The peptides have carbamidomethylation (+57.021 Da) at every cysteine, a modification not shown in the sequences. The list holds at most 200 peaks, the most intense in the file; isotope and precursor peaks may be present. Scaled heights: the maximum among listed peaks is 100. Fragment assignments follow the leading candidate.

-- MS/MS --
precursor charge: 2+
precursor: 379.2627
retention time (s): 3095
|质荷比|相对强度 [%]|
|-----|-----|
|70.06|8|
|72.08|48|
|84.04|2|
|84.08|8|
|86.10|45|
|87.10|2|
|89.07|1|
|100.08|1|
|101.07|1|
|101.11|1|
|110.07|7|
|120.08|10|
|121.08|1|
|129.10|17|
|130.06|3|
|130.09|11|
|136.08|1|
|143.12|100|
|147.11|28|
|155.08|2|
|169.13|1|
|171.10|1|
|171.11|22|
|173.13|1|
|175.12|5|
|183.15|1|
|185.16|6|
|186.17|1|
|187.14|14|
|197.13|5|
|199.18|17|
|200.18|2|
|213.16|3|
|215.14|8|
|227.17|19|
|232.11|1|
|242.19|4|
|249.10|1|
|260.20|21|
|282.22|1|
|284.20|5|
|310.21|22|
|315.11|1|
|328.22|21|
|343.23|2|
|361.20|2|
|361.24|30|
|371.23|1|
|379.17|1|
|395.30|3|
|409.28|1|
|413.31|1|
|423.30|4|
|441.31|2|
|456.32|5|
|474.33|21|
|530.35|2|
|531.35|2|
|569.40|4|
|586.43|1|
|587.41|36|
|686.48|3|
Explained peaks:
  147.11 y_1
  260.20 y_2
  361.24 y_3
  474.33 y_4
  587.41 y_5
  686.48 y_6
  171.11 b_2
  284.20 b_3
  129.10 y_1-18
  130.09 y_1-17
  242.19 y_2-18
  343.23 y_3-18
  456.32 y_4-18
  569.40 y_5-18
  143.12 a_2
  185.16 int. VL-28
  187.14 int. LT-28
  197.13 int. LT-18
  199.18 int. LL-28
  213.16 int. VL
  215.14 int. LT
  227.17 int. LL
  310.21 int. LLT-18
  328.22 int. LLT
  441.31 int. LLTL
  72.08 V immonium
  84.08 K-17 immonium
  86.10 L/I immonium
  101.11 K immonium
  87.10 L/I immonium isotope
  186.17 int. VL-28 isotope
  200.18 int. LL-28 isotope
Assignment: AVLLTLK (very strong)
Modified residues: none | Monoisotopic mass: 756.5109 Da | Mass error: -0.1 ppm | Intensity explained: 88% | Organism: Toxoplasma gondii | Precursor neutral mass: 756.511 Da | Residues the ladder does not order: none

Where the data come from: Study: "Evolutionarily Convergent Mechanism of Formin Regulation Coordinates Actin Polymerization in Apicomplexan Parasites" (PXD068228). Organism(s): Toxoplasma gondii ME49. Experimental condition: strain: ME49; extract: in-gel tryptic digest. Protein digestion was performed with trypsin. Mass spectrometer: Orbitrap Eclipse.